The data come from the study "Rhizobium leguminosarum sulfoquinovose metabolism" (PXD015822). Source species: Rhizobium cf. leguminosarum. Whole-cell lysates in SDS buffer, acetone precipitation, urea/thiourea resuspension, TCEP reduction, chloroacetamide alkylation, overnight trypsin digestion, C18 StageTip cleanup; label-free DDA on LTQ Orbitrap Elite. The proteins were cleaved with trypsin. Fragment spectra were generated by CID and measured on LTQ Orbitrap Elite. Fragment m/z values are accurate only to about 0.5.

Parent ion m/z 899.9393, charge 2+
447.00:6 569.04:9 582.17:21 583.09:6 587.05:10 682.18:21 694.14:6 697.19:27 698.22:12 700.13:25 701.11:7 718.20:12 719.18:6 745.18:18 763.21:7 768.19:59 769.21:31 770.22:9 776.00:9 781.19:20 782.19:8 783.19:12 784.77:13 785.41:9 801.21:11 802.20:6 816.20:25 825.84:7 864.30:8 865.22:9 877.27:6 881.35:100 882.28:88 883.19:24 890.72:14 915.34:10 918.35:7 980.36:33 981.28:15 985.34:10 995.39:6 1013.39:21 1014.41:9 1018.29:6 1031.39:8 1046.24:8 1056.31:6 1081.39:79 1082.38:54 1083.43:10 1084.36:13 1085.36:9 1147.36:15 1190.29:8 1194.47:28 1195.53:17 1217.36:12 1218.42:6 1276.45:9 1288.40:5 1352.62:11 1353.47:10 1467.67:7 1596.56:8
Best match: TETDGTITVLADSYQGK
Estimated probability: 0.99
Modified residues: none; Formula: C76H123N19O31; Calculated monoisotopic mass: 1797.8632 Da; Backbone bonds with an ion: 9 of 16; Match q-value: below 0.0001; Observed mass: 1797.864 Da; Stretches of unproven order: T1-E2, T3-D4, G5-T6, S13-K17
Annotated peaks:
* 447.00 = b4+
* 582.17 = y5+
* 583.09 = y5+ isotope
* 587.05 = b6-H2O+
* 697.19 = y6+
* 698.22 = y6+ isotope
* 700.13 = b7-H2O+
* 701.11 = b7-H2O+ isotope
* 718.20 = b7+
* 719.18 = b7+ isotope
* 768.19 = y7+
* 769.21 = y7+ isotope
* 784.77 = y15++
* 801.21 = b8-H2O+
* 802.20 = b8-H2O+ isotope
* 864.30 = y8-NH3+
* 881.35 = y8+
* 890.72 = parent-H2O++
* 918.35 = b9+
* 980.36 = y9+
* 981.28 = y9+ isotope
* 1013.39 = b10-H2O+
* 1014.41 = b10-H2O+ isotope
* 1031.39 = b10+
* 1081.39 = y10+
* 1082.38 = y10+ isotope
* 1084.36 = b11-H2O+
* 1085.36 = b11-H2O+ isotope
* 1194.47 = y11+
* 1195.53 = y11+ isotope
* 1217.36 = b12+
* 1218.42 = b12+ isotope
* 1352.62 = y13+
* 1353.47 = y13+ isotope